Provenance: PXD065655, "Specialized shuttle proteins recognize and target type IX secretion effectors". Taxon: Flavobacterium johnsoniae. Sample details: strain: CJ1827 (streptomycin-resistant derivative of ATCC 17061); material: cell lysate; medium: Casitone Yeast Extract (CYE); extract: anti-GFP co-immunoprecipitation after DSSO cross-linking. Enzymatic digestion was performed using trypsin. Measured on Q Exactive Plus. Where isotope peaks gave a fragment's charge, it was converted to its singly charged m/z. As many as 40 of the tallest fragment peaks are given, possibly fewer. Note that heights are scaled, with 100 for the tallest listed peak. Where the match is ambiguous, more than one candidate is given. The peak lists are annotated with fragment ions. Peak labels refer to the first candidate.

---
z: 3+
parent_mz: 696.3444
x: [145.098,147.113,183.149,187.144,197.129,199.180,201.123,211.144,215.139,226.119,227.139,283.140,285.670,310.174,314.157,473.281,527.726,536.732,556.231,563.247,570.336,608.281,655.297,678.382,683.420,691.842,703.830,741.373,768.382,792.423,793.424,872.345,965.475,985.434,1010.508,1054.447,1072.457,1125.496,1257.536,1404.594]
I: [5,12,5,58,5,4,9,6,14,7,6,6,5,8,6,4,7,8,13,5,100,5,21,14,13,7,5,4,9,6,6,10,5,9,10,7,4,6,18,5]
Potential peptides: not identified
Neutral mass: 2086.011 Da